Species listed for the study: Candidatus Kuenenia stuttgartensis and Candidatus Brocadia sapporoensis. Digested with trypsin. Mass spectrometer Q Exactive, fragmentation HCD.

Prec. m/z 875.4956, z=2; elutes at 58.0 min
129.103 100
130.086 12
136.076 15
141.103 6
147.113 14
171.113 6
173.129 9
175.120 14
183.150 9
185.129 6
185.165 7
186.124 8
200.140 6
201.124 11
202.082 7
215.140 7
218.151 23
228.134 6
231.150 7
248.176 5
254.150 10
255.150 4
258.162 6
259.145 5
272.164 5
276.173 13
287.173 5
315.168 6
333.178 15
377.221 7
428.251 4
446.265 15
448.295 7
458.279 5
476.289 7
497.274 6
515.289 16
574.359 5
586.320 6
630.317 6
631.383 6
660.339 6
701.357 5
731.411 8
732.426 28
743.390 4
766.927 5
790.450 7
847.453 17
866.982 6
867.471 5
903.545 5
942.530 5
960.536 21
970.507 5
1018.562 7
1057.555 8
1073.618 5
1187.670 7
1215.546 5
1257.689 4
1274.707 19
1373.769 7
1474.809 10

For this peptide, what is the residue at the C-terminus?
Lysine, i.e. K.

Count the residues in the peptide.
A total of 16 residues.

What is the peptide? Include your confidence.
  KFTVSNIIDTGKIDAK (0.99)

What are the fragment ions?
129.103 y1-H2O; 130.086 y1-NH3; 147.113 y1; 186.124 int(GK); 200.140 y2-H2O; 201.124 y2-NH3; 202.082 int(SN); 218.151 y2; 228.134 int(NI); 248.176 a2; 258.162 b2-H2O; 259.145 b2-NH3; 276.173 b2; 287.173 int(TGK); 315.168 y3-H2O; 333.178 y3; 377.221 b3; 428.251 y4-H2O; 446.265 y4; 448.295 a4; 458.279 b4-H2O; 476.289 b4; 574.359 y5; 631.383 y6; 660.339 b6-NH3; 732.426 y7; 766.927 b14^2; 790.450 b7; 847.453 y8; 866.982 parent-NH3^2; 903.545 b8; 942.530 y9-H2O; 960.536 y9; 1018.562 b9; 1073.618 y10; 1187.670 y11; 1257.689 y12-NH3; 1274.707 y12; 1373.769 y13; 1474.809 y14

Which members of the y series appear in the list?
y1, y2, y3, y4, y5, y6, y7, y8, y9, y10, y11, y12, y13 and y14.

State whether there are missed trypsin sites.
2 left uncut: after K1 and K12.

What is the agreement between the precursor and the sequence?
A theoretical m/z of 875.4909 puts the error at +5.4 ppm.

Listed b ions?
b2, b3, b4, b7, b8, b9 and b14.